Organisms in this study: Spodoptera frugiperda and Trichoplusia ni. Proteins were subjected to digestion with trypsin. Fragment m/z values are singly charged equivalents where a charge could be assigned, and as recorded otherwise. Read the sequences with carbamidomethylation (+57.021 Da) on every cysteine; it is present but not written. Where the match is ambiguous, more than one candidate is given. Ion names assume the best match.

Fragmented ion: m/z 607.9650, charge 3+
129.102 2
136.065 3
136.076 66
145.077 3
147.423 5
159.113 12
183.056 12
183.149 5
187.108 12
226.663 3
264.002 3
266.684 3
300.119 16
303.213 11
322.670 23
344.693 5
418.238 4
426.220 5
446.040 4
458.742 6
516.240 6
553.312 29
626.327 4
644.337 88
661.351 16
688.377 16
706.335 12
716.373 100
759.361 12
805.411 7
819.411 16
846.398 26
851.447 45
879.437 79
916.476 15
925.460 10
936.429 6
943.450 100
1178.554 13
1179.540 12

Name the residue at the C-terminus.
Residue: lysine (K).

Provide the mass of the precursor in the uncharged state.
In daltons, 1820.873, from (m/z − 1.00728) × 3.

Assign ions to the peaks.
{"y2 +RK": 303.21, "y3 +D": 418.24, "y5 +PE": 644.34, "y5^2": 322.67, "y6 +D": 759.36, "y7 +S": 846.40, "y8 +P": 943.45, "b5": 553.31, "b6 +Y": 716.37, "b7 +Y": 879.44, "b10 +PSD": 1178.55, "y1-H2O": 129.10, "y5-H2O": 626.33, "a6": 688.38, "a7": 851.45, "internal PSD": 300.12, "immonium Y": 136.08}

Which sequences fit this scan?
1) IRPGEYYPSDPEDRK (confidence 99%)

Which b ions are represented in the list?
b5, b6, b7 and b10.